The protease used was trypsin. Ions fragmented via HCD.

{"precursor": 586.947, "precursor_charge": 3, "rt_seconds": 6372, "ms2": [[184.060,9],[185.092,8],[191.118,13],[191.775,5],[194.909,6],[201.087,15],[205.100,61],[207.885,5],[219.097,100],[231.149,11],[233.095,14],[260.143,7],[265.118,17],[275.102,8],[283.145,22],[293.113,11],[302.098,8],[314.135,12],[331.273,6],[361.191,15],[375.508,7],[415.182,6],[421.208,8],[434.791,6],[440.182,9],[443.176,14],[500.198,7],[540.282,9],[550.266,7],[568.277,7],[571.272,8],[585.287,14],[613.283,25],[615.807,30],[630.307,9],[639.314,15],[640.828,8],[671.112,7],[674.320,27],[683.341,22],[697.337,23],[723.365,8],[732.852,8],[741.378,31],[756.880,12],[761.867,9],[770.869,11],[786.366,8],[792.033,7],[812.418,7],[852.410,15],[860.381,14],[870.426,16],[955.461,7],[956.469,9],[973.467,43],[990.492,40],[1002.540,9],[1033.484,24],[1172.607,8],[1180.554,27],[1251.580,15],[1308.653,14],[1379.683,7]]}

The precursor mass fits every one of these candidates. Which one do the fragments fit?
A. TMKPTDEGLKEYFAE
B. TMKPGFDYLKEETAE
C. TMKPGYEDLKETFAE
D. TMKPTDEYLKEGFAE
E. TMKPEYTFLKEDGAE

Pick A, TMKPTDEGLKEYFAE. Matched b and y ions per candidate: 11 for A, 4 for B, 5 for C, 7 for D and 4 for E.

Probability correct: 0.99
Peak labels:
219.10	y2
205.10	a2
973.47	b9
615.81	b11(2+)
674.32	b6
613.28	int. PTDEGL
697.34	b12(2+)
201.09	y2-18
361.19	b3
443.18	int. PTDE
860.38	b8
233.10	b2
314.14	int. PTD
770.87	b13(2+)
956.47	y8
440.18	int. EYF
761.87	b13-18(2+)
302.10	int. DEG
421.21	int. KEY
786.37	y6
955.46	b9-18
568.28	int. KEYF
500.20	int. PTDEG
415.18	int. DEGL